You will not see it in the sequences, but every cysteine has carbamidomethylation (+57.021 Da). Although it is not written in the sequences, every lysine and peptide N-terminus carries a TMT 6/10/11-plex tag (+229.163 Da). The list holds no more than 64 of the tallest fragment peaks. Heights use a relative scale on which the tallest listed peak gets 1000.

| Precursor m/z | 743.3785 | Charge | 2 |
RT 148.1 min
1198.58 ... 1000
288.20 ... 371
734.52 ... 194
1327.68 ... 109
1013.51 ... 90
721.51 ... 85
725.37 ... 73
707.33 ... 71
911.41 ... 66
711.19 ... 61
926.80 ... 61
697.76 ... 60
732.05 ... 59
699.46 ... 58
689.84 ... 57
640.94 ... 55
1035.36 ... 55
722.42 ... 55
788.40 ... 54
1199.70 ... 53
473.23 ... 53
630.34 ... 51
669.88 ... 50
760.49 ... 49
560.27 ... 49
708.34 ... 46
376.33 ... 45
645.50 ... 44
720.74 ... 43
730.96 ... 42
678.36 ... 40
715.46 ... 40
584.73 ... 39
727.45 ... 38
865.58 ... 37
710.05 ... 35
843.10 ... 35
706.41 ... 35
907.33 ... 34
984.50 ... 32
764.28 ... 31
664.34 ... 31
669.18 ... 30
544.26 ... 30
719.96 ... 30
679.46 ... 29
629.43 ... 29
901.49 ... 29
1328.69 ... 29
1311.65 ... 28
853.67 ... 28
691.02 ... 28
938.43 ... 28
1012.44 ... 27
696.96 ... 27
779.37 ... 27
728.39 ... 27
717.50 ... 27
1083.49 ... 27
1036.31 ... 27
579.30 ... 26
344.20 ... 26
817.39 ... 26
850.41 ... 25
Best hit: NESFGFTADLR (prob. 99%)
PTMs: only the fixed ones; Chemical formula: C63[13C]4H101N16[15N]O21; Monoisotopic mass: 1484.7462 Da; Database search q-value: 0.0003; Observed mass: 1484.742 Da; Residues whose order the peaks leave open: none
Annotated peaks:
288.20  y2
344.20  b1
473.23  b2
560.27  b3
707.33  b4
734.52  precursor-H2O++
764.28  b5
779.37  y7
911.41  b6
984.50  a7
1012.44  b7
1013.51  y9
1083.49  b8
1198.58  b9
1199.70  b9 iso1
1311.65  b10

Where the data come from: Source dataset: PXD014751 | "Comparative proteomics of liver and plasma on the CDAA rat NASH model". Taxonomy: Rattus norvegicus. Conditions of this sample: strain: Han Wistar (RjHan:WI); time: 12 weeks on diet; diet: CDAA and CSAA animals mixed in one TMT plex. Enzymatic digestion was performed using trypsin. The fragmentation method was CID, and the measurements were made on Orbitrap Fusion Lumos. Fragment masses are of low resolution, good to about 0.5 m/z.